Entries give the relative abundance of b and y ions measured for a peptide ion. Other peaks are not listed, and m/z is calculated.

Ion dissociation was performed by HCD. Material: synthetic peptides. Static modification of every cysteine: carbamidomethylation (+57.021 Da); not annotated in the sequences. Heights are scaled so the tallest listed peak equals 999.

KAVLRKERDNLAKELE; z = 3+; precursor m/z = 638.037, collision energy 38
mz[148.060]=480 (y1)
mz[200.139]=90 (b2)
mz[261.145]=340 (y2)
mz[299.208]=30 (b3)
mz[412.292]=20 (b4)
mz[491.319]=60 (b8++)
mz[518.282]=30 (y4)
mz[548.833]=220 (b9++)
mz[568.393]=20 (b5)
mz[605.854]=100 (b10++)
mz[662.396]=170 (b11++)
mz[696.488]=20 (b6)
mz[697.915]=629 (b12++)
mz[761.962]=999 (b13++)
mz[825.531]=40 (b7)
mz[826.484]=699 (b14++)
mz[856.986]=20 (y14++)
mz[883.026]=50 (b15++)
mz[892.505]=70 (y15++)

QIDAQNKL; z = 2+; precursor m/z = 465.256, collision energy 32
mz[132.102]=244 (y1)
mz[242.150]=89 (b2)
mz[260.197]=488 (y2)
mz[374.240]=466 (y3)
mz[399.709]=266 (b7++)
mz[428.214]=67 (b4)
mz[502.298]=266 (y4)
mz[573.336]=444 (y5)
mz[688.362]=999 (y6)
mz[798.410]=44 (b7)
mz[801.446]=89 (y7)

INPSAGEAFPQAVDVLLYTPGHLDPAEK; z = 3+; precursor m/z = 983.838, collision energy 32
mz[147.113]=80 (y1)
mz[228.134]=410 (b2)
mz[276.155]=70 (y2)
mz[325.187]=30 (b3)
mz[347.193]=40 (y3)
mz[444.245]=999 (y4)
mz[482.248]=180 (y9++)
mz[483.256]=40 (b5)
mz[532.772]=60 (y10++)
mz[559.272]=130 (y5)
mz[614.304]=70 (y11++)
mz[669.320]=70 (b7)
mz[670.846]=30 (y12++)
mz[672.356]=90 (y6)
mz[727.388]=20 (y13++)
mz[740.357]=70 (b8)
mz[809.415]=80 (y7)
mz[834.436]=20 (y15++)
mz[866.437]=110 (y8)
mz[887.426]=110 (b9)
mz[963.489]=999 (y9)
mz[1032.044]=310 (y19++)
mz[1064.537]=450 (y10)
mz[1105.578]=80 (y20++)
mz[1141.097]=40 (y21++)
mz[1205.618]=30 (y22++)
mz[1227.600]=470 (y11)
mz[1234.129]=20 (y23++)
mz[1340.684]=320 (y12)
mz[1361.690]=40 (y26++)
mz[1453.769]=200 (y13)
mz[1552.837]=70 (y14)
mz[1667.864]=100 (y15)
mz[1766.932]=60 (y16)
mz[1837.969]=30 (y17)

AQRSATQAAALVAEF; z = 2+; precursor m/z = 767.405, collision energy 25
mz[166.086]=50 (y1)
mz[200.103]=20 (b2)
mz[295.129]=120 (y2)
mz[356.204]=20 (b3)
mz[366.166]=120 (y3)
mz[407.712]=30 (b8++)
mz[443.236]=230 (b4)
mz[465.234]=100 (y4)
mz[478.749]=999 (b10++)
mz[514.273]=60 (b5)
mz[535.291]=969 (b11++)
mz[578.318]=50 (y5)
mz[584.825]=599 (b12++)
mz[615.321]=30 (b6)
mz[620.344]=230 (b13++)
mz[649.356]=40 (y6)
mz[684.865]=70 (b14++)
mz[743.379]=40 (b7)
mz[814.417]=60 (b8)
mz[885.454]=110 (b9)
mz[956.491]=270 (b10)
mz[1069.575]=290 (b11)
mz[1168.643]=240 (b12)
mz[1239.680]=130 (b13)

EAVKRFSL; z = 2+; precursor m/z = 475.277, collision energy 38
mz[132.102]=300 (y1)
mz[201.087]=260 (b2)
mz[219.134]=170 (y2)
mz[325.703]=50 (y5++)
mz[366.214]=80 (b6++)
mz[375.237]=160 (y6++)
mz[409.730]=360 (b7++)
mz[410.756]=150 (y7++)
mz[522.303]=420 (y4)
mz[584.352]=50 (b5)
mz[650.398]=999 (y5)
mz[749.467]=559 (y6)
mz[818.452]=90 (b7)
mz[820.504]=140 (y7)

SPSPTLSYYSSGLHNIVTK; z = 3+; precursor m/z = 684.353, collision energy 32
mz[147.113]=252 (y1)
mz[185.092]=999 (b2)
mz[248.160]=389 (y2)
mz[272.124]=347 (b3)
mz[347.229]=168 (y3)
mz[356.211]=116 (y6++)
mz[369.177]=53 (b4)
mz[460.313]=53 (y4)
mz[484.780]=95 (y9++)
mz[528.296]=147 (y10++)
mz[574.356]=179 (y5)
mz[583.309]=63 (b6)
mz[609.828]=221 (y11++)
mz[691.359]=221 (y12++)
mz[711.415]=273 (y6)
mz[734.875]=326 (y13++)
mz[791.417]=400 (y14++)
mz[796.373]=74 (b15++)
mz[824.499]=32 (y7)
mz[833.404]=95 (b8)
mz[841.941]=231 (y15++)
mz[881.520]=200 (y8)
mz[890.467]=568 (y16++)
mz[933.983]=168 (y17++)
mz[968.552]=242 (y9)
mz[982.510]=32 (y18++)
mz[996.467]=32 (b9)
mz[1055.584]=379 (y10)
mz[1218.648]=273 (y11)
mz[1381.711]=116 (y12)
mz[1468.743]=179 (y13)
mz[1581.827]=42 (y14)

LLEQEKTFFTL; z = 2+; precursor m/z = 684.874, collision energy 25
mz[132.102]=250 (y1)
mz[227.175]=739 (b2)
mz[233.150]=999 (y2)
mz[356.218]=200 (b3)
mz[380.218]=120 (y3)
mz[484.277]=110 (b4)
mz[495.269]=40 (b8++)
mz[507.269]=30 (y8++)
mz[527.286]=150 (y4)
mz[568.803]=50 (b9++)
mz[571.790]=100 (y9++)
mz[613.319]=190 (b5)
mz[628.334]=170 (y5)
mz[741.414]=40 (b6)
mz[756.429]=230 (y6)
mz[842.462]=130 (b7)
mz[885.472]=250 (y7)
mz[989.530]=310 (b8)
mz[1013.530]=360 (y8)
mz[1136.599]=709 (b9)
mz[1142.573]=799 (y9)
mz[1237.646]=200 (b10)
mz[1255.657]=90 (y10)

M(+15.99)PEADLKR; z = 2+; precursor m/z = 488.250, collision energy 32
mz[175.119]=659 (y1)
mz[245.095]=190 (b2)
mz[303.214]=120 (y2)
mz[374.138]=200 (b3)
mz[414.732]=999 (y7++)
mz[416.298]=599 (y3)
mz[445.175]=70 (b4)
mz[531.325]=480 (y4)
mz[602.362]=949 (y5)
mz[731.405]=879 (y6)
mz[828.457]=889 (y7)

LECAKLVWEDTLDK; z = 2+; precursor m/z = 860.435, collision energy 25
mz[147.113]=160 (y1)
mz[243.134]=110 (b2)
mz[262.140]=210 (y2)
mz[375.224]=80 (y3)
mz[403.165]=220 (b3)
mz[474.202]=190 (b4)
mz[476.271]=280 (y4)
mz[591.298]=170 (y5)
mz[602.297]=150 (b5)
mz[623.838]=10 (y10++)
mz[659.356]=20 (y11++)
mz[673.326]=60 (b11++)
mz[715.381]=360 (b6)
mz[720.341]=210 (y6)
mz[739.371]=999 (y12++)
mz[787.382]=70 (b13++)
mz[803.893]=200 (y13++)
mz[814.449]=599 (b7)
mz[906.420]=769 (y7)
mz[1000.528]=170 (b8)
mz[1005.489]=519 (y8)
mz[1118.573]=599 (y9)
mz[1129.571]=120 (b9)
mz[1244.598]=200 (b10)
mz[1246.668]=190 (y10)
mz[1345.646]=50 (b11)
mz[1458.730]=50 (b12)
mz[1477.736]=40 (y12)
mz[1573.757]=110 (b13)